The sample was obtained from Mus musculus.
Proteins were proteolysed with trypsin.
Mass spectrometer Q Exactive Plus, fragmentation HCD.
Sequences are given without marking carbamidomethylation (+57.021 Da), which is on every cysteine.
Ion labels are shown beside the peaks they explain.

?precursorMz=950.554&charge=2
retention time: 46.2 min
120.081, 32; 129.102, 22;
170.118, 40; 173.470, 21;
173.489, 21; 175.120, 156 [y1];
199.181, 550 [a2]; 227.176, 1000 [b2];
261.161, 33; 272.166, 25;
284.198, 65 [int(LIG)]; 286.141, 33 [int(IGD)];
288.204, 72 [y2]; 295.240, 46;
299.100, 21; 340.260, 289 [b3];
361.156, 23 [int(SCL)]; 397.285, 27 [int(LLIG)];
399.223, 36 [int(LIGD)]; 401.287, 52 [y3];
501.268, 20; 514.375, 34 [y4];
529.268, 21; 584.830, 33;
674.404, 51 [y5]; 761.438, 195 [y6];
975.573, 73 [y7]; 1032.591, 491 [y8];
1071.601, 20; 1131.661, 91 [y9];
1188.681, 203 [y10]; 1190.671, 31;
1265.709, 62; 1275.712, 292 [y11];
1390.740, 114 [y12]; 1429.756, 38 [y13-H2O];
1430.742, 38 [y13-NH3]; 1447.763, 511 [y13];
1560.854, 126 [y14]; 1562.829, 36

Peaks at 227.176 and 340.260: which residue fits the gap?
The peaks are 113.084 apart, matching leucine or isoleucine (L/I) with residue mass 113.084.

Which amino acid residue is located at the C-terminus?
Arginine (R)

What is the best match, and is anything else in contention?
LLLIGDSGVGK[+86.0368]SCLLLR [90%]

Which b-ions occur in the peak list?
b2 and b3.

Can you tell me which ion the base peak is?
At m/z 227.176: b2, corresponding to the first 2 residues (LL), charge 1+.

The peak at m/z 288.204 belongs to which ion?
m/z 288.204 is due to y2, that is, the last 2 residues (LR), charge 1+.